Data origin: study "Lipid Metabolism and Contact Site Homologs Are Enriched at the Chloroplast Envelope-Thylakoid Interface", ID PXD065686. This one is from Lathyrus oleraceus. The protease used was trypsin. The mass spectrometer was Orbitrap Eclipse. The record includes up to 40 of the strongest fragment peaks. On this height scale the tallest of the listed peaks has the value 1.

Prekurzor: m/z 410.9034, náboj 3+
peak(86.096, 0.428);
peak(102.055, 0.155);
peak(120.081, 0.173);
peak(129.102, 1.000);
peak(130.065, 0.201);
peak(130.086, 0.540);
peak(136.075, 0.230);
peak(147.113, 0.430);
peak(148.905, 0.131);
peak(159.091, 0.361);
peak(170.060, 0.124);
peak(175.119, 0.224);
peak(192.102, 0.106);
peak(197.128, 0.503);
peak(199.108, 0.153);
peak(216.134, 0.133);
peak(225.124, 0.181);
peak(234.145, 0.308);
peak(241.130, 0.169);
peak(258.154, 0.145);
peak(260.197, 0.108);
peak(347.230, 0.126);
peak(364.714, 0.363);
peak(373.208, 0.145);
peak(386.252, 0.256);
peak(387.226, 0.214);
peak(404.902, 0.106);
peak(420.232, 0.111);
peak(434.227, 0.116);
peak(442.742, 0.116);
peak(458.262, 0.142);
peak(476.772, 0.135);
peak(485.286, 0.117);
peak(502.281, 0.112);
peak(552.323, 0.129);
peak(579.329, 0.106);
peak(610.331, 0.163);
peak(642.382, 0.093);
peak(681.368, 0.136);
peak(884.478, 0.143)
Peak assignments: Imm-L/I (86.096), y1-H2O (129.102), y1-NH3 (130.086), y1 (147.113), Imm-W (159.091), y2-H2O (216.134), y2 (234.145), b2-NH3 (241.130), b2 (258.154), y3 (347.230), b3 (386.252), precursor-H2O(3+) (404.902), b7-NH3(2+) (434.227), b7(2+) (442.742), y4-NH3 (458.262), b5-H2O (552.323), b7 (884.478)
Putative peptide: TRKPSWQISK - very high, 99%
Monoisotopic mass: 1229.6881 Da; Error: +0.3 ppm; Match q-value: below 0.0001; Protein: ATP-dependent Clp protease proteolytic subunit (clpP, A0A0F6NG99); Location: 162-171; Species: Pisum sativum; Precursor neutral mass: 1229.688 Da